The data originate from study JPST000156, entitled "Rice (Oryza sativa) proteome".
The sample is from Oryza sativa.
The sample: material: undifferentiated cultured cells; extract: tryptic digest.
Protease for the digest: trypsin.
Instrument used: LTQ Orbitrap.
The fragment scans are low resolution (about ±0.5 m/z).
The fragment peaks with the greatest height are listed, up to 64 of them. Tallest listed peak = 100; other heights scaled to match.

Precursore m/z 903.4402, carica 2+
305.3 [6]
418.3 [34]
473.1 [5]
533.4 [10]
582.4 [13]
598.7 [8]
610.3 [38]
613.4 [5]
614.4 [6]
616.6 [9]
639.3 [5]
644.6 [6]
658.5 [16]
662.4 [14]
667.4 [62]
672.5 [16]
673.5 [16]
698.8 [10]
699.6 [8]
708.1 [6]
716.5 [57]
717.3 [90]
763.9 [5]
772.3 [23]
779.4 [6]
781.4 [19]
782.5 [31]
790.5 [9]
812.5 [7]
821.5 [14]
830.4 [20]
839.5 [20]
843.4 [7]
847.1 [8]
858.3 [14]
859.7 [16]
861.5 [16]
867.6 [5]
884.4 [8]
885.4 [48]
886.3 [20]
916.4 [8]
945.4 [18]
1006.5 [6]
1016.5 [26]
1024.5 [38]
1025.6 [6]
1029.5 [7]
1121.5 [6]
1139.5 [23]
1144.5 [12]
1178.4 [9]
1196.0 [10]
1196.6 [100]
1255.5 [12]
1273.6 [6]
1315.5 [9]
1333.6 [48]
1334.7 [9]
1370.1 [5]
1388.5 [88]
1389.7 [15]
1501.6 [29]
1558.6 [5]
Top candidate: LMEVHGDYAKEDIGTK
Posterior probability: 99%
Chemical formula: C78H124N20O27S | Theoretical neutral mass: 1804.8665 Da | Precursor mass error: -0.4 ppm | Matched intensity: 69% | Cleavages seen: 15 of 15 | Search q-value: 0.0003
Annotated peaks: y11 = 1196.6, y13++ = 717.3, b12 = 1388.5, b6 or y12++ = 667.4, y12 = 1333.6, y9 = 1024.5, b5 = 610.3, y4 = 418.3, b7 = 782.5, b13 = 1501.6, b9 = 1016.5, y10 = 1139.5, b15++ = 830.4, y14++ = 781.4, b8 = 945.4, y8 = 861.5, y12-H2O++ = 658.5, b12 isotope = 1389.7, y6 = 662.4, a5 = 582.4, b10 = 1144.5, b11-H2O = 1255.5, y5 = 533.4, y7 = 790.5, y12 isotope = 1334.7, y15++ = 847.1, y11++ = 598.7, y8-H2O = 843.4, y3 = 305.3, y9-H2O = 1006.5, y9 isotope = 1025.6, y10-H2O = 1121.5, b11 = 1273.6, a6 = 639.3, b14 = 1558.6